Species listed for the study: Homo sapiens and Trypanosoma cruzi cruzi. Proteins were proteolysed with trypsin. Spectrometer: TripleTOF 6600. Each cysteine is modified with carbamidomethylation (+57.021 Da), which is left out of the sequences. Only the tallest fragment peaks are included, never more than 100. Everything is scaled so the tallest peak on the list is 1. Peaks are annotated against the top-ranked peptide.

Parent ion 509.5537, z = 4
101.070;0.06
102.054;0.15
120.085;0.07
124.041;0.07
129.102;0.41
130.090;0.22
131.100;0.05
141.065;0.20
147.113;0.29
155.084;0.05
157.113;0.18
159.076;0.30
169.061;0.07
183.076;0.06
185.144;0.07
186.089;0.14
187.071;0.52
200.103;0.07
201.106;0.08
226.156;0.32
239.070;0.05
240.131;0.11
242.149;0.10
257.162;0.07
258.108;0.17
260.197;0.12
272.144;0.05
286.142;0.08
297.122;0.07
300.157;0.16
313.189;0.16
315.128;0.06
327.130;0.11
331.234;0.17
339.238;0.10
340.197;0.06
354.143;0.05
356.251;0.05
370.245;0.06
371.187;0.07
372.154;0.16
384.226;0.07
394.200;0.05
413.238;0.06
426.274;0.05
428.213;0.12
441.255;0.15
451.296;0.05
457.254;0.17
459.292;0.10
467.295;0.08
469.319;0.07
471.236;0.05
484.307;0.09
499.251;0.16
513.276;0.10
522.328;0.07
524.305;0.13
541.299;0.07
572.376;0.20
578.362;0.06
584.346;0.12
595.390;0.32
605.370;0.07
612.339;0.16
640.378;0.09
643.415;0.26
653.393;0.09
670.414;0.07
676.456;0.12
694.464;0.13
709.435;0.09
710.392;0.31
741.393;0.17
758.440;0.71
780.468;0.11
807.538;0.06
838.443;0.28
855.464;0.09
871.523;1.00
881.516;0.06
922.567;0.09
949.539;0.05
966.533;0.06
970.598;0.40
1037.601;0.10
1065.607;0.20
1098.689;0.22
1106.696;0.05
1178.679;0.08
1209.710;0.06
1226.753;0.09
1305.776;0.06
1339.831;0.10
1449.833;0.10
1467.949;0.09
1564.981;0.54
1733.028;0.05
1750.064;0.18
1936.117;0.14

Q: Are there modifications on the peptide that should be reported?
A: No modifications to list.

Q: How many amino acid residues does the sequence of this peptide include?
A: It has 19 residues.

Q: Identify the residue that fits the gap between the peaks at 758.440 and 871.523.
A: The peaks are 113.083 apart, matching leucine or isoleucine (L/I) with residue mass 113.084.

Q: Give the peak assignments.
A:
147.11: y1 +K
260.20: y2 +I
331.23: y3 +A
459.29: y4 +Q
572.38: y5 +L
643.42: y6 +A
758.44: y7 +D
871.52: y8 +L
970.60: y9 +V
1098.69: y10 +K
1226.75: y11 +Q
1339.83: y12 +L
670.41: y12^2
1564.98: y14 +PK
522.33: y14^3
1750.06: y16 +AN
1936.12: y18 +GE
286.14: b3 +VGE
1065.61: b10
1209.71: y11-17
605.37: y11-17^2
1733.03: y16-17
524.31: b10-18^2
129.10: a2
159.08: internal GE-28
169.06: internal GE-18
186.09: internal AN
187.07: internal GE
200.10: internal QA
226.16: internal PK
242.15: internal LQ
257.16: internal QK
258.11: internal GEA
297.12: internal EAN-18
300.16: internal LDA
313.19: internal ALQ
315.13: internal EAN
339.24: internal PKL
340.20: internal NPK
370.25: internal KLQ
372.15: internal GEAN
384.23: internal ALQA
413.24: internal LDAL
426.27: internal LQAI
428.21: internal DALQ
467.30: internal PKLQ
595.39: internal PKLQK
694.46: internal PKLQKV
101.07: imm. Q
102.05: imm. E

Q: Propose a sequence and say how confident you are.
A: VGEANPKLQKVLDALQAIK
Chance of being right: 0.99

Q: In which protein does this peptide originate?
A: Carbonic anhydrase 1 (CA1, P00915, Homo sapiens), residues 151 to 169.

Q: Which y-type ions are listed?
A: y1, y2, y3, y4, y5, y6, y7, y8, y9, y10, y11, y12, y14, y16 and y18.